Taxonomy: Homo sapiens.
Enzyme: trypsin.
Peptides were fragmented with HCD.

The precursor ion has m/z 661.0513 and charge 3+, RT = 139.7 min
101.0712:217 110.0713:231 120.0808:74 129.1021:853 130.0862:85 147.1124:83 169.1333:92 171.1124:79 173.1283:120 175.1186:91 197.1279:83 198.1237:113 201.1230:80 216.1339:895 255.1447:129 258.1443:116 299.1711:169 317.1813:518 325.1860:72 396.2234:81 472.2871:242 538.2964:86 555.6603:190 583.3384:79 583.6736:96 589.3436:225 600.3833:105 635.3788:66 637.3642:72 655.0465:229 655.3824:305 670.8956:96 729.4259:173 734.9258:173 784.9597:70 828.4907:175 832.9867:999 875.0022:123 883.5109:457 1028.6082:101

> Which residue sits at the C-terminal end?
R = arginine.

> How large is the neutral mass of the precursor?
Mass (neutral) 1980.132 Da, computed as (m/z − 1.00728) × 3.

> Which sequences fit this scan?
1. SKTPVQAAAVSIVEKPVTR: high

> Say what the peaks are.
y(16)^2 = 832.9867 | b(2) = 216.1339 | b(3) = 317.1813 | y(17)^2 = 883.5109 | precursor-NH3^3 = 655.3824 | y(4) = 472.2871 | precursor-H2O^3 = 655.0465 | y(17)^3 = 589.3436 | Q immonium = 101.0712 | y(16)^3 = 555.6603 | y(7) = 828.4907 | y(14)^2 = 734.9258 | y(6) = 729.4259 | b(3)-H2O = 299.1711 | y(17)-NH3^2 = 875.0022 | internal-SI-CO = 173.1283 | internal-EK = 258.1443 | b(2)-H2O = 198.1237 | y(5) = 600.3833 | y(9) = 1028.6082 | y(13)^2 = 670.8956 | internal-PV-CO = 169.1333 | y(1) = 175.1186 | internal-PVQAAA = 538.2964 | internal-PV = 197.1279 | b(4)-H2O = 396.2234 | internal-SI = 201.1230 | internal-AV = 171.1124 | internal-PVQ = 325.1860 | y(12)^2 = 635.3788